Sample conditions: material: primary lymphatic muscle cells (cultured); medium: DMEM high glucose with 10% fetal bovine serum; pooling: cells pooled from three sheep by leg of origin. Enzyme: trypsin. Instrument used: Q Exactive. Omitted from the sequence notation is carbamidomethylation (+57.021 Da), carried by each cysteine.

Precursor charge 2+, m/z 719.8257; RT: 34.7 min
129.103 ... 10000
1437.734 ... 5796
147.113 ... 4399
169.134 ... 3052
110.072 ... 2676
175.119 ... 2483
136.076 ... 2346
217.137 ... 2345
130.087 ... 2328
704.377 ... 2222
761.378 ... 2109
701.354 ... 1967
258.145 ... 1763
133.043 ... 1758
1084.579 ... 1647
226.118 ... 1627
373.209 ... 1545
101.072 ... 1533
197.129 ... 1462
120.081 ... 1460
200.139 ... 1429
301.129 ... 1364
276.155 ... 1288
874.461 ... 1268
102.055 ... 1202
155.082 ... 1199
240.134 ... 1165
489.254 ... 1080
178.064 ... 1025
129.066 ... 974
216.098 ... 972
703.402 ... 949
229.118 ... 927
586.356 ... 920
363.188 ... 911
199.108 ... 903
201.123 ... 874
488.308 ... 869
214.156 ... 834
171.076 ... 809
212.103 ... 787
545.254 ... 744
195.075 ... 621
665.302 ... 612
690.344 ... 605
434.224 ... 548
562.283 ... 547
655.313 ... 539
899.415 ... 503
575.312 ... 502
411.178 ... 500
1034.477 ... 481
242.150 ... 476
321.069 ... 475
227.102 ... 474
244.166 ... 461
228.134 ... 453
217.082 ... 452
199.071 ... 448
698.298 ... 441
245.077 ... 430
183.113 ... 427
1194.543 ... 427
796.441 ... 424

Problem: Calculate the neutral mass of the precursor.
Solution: Applying (m/z − 1.00728) × 2 yields 1437.637 Da.

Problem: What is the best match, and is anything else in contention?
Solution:
- LMCCLAQQASEK - high, 99%

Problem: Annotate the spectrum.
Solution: y1 (147.11), y2 (276.16), y3 (363.19), y4 (434.22), y5 (562.28), y6 (690.34), y7 (761.38), y8 (874.46), y1-H2O (129.10), y1-NH3 (130.09), y2-H2O (258.15), y5-NH3 (545.25), a2 (217.14), imm(Q) (101.07), imm(E) (102.06), imm(C(cam)) (133.04)

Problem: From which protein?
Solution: Tubulin folding cofactor D (TBCD, A0AC11BDQ2), residues 923 to 934; number of other genes with the same peptide: 1.